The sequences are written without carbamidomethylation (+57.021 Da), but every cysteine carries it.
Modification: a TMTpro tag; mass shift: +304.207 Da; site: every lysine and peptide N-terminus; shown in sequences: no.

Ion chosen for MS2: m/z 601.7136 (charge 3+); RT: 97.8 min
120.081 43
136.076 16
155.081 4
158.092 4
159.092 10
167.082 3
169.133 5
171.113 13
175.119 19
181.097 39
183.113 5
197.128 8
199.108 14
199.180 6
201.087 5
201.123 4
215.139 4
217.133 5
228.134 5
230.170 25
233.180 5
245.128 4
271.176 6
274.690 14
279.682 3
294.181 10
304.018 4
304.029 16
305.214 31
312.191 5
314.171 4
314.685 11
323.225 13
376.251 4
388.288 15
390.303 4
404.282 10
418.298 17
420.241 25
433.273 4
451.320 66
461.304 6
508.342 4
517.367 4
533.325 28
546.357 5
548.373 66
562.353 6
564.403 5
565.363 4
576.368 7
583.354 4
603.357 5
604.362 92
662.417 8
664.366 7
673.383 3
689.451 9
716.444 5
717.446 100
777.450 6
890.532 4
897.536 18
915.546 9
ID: DLALPTLLNPK [99%]
Mods: only the fixed ones | Formula: C71[13C]14H145N15[15N]4O22 | Theoretical neutral mass: 1802.1163 Da | Bonds covered: 8 of 10 | From protein: Mannosyl-oligosaccharide glucosidase (Mogs, O88941) | Protein's organism: Rattus norvegicus | Precursor neutral mass: 1802.119 Da | Stretches of unproven order: P5-T6
Interpreted peaks:
y(1)	451.320
y(2)	548.373
y(2)++	274.690
y(3)	662.417
b(1)	420.241
b(2)	533.325
b(3)	604.362
b(4)	717.446
b(6)	915.546
b(6)-H2O	897.536
a(3)	576.368
a(4)	689.451
PT-CO internal	171.113
PT-H2O internal	181.097
TL-H2O internal	197.128
PT internal	199.108
TL internal	215.139
LN internal	228.134
LPT-H2O internal	294.181
LPT internal	312.191
cleaved tag	305.214

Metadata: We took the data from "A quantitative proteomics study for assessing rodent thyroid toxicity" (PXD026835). This sample is of Rattus norvegicus origin. Male Wistar rats were fed the direct thyroid toxicant propylthiouracil or the indirect toxicant phenytoin at two doses for 2 or 4 weeks, or 4 weeks plus 2 weeks recovery, with vehicle-diet controls, to study thyroid toxicity by multi-omics. Liver and thyroid proteomes were measured in TMTpro 16-plex mixes, each combining treatment groups, controls and a pooled reference. The runs here are the two fractions of one liver TMT mix. Sample conditions: strain: Wistar (RjHan:WI), male; material: liver; fraction: 1. Protease used: trypsin. Spectra were acquired by HCD fragmentation; the instrument was Q Exactive HF.